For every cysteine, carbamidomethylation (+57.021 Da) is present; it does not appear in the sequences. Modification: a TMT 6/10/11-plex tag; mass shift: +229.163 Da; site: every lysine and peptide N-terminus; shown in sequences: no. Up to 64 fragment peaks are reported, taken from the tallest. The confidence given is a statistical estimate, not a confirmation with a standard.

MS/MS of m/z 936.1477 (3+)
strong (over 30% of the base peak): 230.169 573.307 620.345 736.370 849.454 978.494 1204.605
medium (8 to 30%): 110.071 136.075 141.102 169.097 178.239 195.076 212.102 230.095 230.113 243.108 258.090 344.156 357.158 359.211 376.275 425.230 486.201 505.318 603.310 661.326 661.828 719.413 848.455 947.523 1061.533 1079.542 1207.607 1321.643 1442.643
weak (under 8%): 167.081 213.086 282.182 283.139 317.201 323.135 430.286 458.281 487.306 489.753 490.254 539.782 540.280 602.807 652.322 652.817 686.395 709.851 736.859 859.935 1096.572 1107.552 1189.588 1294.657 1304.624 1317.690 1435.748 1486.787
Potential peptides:
  EVDYLETQNPALPCVEVDEK (confident, 99%)
Formula: C117[13C]8H198N26[15N]2O42S
Monoisotopic mass: 2805.4148 Da
Intensity explained: 81%
Bond coverage: 18 of 19
Order taken from the database: P10-A11
Fragment ions: 1204.605 is y8 | 849.454 is b5 | 736.370 is b4 | 978.494 is b6 | 620.345 is y3 | 573.307 is b3 | 230.169 is whole tag | 848.455 is y5 | 505.318 is y2 | 376.275 is y1 | 1321.643 is b9 | 258.090 is internal PC | 1207.607 is b8 | 169.097 is internal PA | 947.523 is y6 | 1079.542 is b7 | 212.102 is internal NP | 719.413 is y4 | 359.211 is b1 | 230.113 is internal TQ | 357.158 is internal PCV | 136.075 is imm Y | 603.310 is y8^2 iso1 | 141.102 is internal PA-CO | 344.156 is internal TQN | 230.095 is internal PC-CO | 486.201 is internal PCVE | 243.108 is internal QN | 1061.533 is b7-H2O | 1317.690 is y9 | 602.807 is y8^2 | 1189.588 is b8-H2O | 430.286 is a2 | 282.182 is internal PAL | 487.306 is y2-H2O | 283.139 is internal NPA | 1304.624 is b9-NH3 | 458.281 is b2 | 1107.552 is y7

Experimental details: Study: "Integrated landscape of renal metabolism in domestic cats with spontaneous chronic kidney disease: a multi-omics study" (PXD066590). The sample was prepared from Felis catus. Experimental condition: material: kidney cortex. The sample was digested using trypsin. Mass spectrometer used: Orbitrap Fusion Lumos.